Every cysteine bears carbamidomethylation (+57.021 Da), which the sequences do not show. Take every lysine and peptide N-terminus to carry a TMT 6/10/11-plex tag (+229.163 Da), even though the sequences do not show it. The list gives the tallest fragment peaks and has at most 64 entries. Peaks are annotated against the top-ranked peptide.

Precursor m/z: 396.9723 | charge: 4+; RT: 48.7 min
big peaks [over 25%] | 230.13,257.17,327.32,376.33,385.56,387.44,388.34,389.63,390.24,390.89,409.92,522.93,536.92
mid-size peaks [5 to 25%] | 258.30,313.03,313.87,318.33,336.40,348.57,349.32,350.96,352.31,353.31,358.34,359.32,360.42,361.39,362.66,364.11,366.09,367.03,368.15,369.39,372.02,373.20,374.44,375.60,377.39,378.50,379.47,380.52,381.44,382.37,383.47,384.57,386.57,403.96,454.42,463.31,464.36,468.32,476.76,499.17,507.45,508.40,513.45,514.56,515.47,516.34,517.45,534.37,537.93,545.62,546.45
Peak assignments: {"y1 +K": 376.33, "y2 +H": 513.45, "y4++ +QH": 389.63, "y5++ +E": 454.42, "b5++": 468.32, "b6++ +H": 536.92, "y1 isotope": 377.39}
Best match: ERYEQHHK [high]
Formula: C64[13C]8H111N19[15N]2O19; Calculated monoisotopic mass: 1583.8574 Da; Precursor mass error: +1.7 ppm; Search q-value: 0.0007; Observed mass: 1583.860 Da; Order not fixed by the main ion series: E1-Y3

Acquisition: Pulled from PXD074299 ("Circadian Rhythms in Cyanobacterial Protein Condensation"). Source organism: Synechococcus elongatus PCC 7942 = FACHB-805. Sample details: strain: PCC 7942; time: dawn; extract: soluble supernatant fraction. Digestion was done with trypsin. Fragment spectra were generated by CID and measured on Orbitrap Fusion Lumos. Expect fragment mass errors of up to 0.5 m/z.